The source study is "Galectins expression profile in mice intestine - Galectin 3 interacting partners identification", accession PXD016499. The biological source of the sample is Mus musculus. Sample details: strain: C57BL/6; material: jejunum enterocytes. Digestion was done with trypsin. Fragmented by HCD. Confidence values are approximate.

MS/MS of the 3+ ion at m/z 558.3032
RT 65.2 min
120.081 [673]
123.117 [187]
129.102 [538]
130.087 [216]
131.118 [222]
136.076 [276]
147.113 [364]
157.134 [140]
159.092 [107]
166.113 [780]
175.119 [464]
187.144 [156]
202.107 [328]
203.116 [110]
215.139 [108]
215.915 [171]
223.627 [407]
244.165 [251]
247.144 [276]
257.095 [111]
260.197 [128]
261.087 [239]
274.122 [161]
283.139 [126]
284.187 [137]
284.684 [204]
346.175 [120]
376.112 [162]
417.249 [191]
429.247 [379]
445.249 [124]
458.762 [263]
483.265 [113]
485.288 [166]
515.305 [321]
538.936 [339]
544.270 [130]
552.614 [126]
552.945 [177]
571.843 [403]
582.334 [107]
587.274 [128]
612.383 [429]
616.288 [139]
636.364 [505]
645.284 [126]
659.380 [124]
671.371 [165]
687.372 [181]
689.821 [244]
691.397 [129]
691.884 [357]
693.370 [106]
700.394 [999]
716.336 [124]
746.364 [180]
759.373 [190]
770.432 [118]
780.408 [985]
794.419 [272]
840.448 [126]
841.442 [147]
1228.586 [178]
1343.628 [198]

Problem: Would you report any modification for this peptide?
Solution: Yes, this peptide has carbamidomethylation on C2.

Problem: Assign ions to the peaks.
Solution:
175.12 → y1 +R
166.11 → y2++ +R
458.76 → y8++
515.31 → y9++ +I
571.84 → y10++ +L
636.36 → y11++ +E
700.39 → y12++ +Q
780.41 → y13++ +C[Carbamidomethyl]
274.12 → b2 +IC[Carbamidomethyl]
691.88 → y12-NH3++
120.08 → F immonium

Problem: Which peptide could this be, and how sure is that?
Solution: IC[Carbamidomethyl]QELIAAAQPFRR
ID confidence: near certain, 99%
Next best: -

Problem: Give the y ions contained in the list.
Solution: y1, y2, y8, y9, y10, y11, y12 and y13.

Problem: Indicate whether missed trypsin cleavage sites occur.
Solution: Cleavage was missed after R13, for a total of 1.

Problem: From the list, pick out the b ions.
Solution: b2.